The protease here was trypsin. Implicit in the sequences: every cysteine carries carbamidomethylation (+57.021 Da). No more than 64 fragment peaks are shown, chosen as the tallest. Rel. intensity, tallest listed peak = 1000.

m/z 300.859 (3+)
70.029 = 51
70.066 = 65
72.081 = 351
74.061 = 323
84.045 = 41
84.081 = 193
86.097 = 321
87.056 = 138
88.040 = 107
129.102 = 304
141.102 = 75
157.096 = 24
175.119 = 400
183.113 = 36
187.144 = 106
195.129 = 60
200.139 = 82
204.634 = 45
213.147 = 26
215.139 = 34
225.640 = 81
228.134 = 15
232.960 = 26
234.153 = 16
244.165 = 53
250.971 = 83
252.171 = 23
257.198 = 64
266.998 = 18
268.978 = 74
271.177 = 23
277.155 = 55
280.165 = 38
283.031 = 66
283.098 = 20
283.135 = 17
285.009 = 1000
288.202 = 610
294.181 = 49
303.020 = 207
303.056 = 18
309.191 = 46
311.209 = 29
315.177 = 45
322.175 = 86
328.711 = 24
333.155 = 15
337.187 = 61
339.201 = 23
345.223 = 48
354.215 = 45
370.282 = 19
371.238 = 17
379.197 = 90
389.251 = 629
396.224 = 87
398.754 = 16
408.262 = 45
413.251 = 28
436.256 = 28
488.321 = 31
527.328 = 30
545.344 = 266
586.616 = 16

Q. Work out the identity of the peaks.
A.
y1 175.119
y2 288.202
y3 389.251
y3++ 195.129
y4 488.321
y5 545.344
b2 228.134
b4 413.251
y2-NH3 271.177
y3-H2O 371.238
y5-H2O 527.328
y6-NH3++ 328.711
b3-NH3 339.201
b4-NH3 396.224
a1 87.056
a2 200.139
GV-CO internal 129.102
GV internal 157.096
TI-CO internal 187.144
TI internal 215.139
imm(V) 72.081
imm(T) 74.061
imm(K-NH3) 84.081
imm(L/I) 86.097

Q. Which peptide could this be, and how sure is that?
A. NLKGVTIR
Probability: 99%

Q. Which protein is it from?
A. Uncharacterized protein (SMACR_00711, A0A8S8ZSX0), residues 105 to 112.

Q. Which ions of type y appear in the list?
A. y1, y2, y3, y4 and y5.

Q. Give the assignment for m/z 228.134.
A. m/z 228.134 = b2; the first 2 residues (NL), charge 1+.

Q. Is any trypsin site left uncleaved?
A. 1 in total, after K3.